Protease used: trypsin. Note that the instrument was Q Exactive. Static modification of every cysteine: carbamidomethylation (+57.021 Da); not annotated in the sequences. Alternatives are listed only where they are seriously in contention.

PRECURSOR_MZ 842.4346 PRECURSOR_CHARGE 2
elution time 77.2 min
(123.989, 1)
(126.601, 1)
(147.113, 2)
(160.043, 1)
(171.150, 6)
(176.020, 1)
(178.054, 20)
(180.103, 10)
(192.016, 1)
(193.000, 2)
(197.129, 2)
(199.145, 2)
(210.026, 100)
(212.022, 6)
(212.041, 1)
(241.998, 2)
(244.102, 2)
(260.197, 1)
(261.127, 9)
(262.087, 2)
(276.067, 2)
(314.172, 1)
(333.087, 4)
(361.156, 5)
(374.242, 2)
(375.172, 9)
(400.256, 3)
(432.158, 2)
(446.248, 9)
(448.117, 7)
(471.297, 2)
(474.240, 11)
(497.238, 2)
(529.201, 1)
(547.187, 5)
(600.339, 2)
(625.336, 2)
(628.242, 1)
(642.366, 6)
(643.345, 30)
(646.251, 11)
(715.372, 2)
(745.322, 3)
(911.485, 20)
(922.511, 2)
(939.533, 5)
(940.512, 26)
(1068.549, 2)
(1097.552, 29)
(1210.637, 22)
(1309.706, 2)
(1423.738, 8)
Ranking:
* IM[Oxidation]NVIGEPVDEAGPVK 99%
Bond coverage: 10 of 15
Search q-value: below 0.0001
Precursor neutral mass: 1682.855 Da
Stretches of unproven order: I1-M2, G6-E7, P8-V9, G13-V15
Fragment assignments:
* 147.113 = y1+
* 197.129 = b2-CH4SO+
* 261.127 = b2+
* 361.156 = int. M[Oxidation]NV
* 375.172 = b3+
* 400.256 = y4+
* 446.248 = a4+
* 471.297 = y5+
* 474.240 = b4+
* 600.339 = y6+
* 715.372 = y7+
* 911.485 = y9+
* 1097.552 = y11+
* 1210.637 = y12+
* 1309.706 = y13+
* 1423.738 = y14+